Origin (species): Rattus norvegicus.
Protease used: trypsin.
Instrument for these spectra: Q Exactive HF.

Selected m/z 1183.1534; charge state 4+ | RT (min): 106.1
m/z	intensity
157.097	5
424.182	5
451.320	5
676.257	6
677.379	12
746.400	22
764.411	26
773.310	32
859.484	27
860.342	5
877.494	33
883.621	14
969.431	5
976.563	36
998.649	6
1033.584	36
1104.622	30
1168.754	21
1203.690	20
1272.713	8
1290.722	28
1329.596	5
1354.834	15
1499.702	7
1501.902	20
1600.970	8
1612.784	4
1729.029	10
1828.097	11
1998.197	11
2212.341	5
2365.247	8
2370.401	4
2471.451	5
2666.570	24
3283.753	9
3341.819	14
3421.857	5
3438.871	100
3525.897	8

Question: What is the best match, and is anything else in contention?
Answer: [TMTpro]-EGSVSIVGAVSPPGGDFSDPVTSATLGIVQVFWGLDK[TMTpro]K[TMTpro]
ID confidence: 99%
Alternatives: none in contention

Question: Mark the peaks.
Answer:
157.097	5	internal VG
424.182	5	internal PPGGD
451.320	5	y1
676.257	6	none
677.379	12	b4
746.400	22	b5-H2O
764.411	26	b5
773.310	32	none
859.484	27	b6-H2O
860.342	5	none
877.494	33	b6
883.621	14	y2
969.431	5	none
976.563	36	b7
998.649	6	y3
1033.584	36	b8
1104.622	30	b9
1168.754	21	y5
1203.690	20	b10
1272.713	8	b11-H2O
1290.722	28	b11
1329.596	5	none
1354.834	15	y6
1499.702	7	none
1501.902	20	y7
1600.970	8	y8
1612.784	4	none
1729.029	10	y9
1828.097	11	y10
1998.197	11	y12
2212.341	5	y14
2365.247	8	none
2370.401	4	y16
2471.451	5	y17
2666.570	24	none
3283.753	9	none
3341.819	14	none
3421.857	5	y27-H2O
3438.871	100	none
3525.897	8	none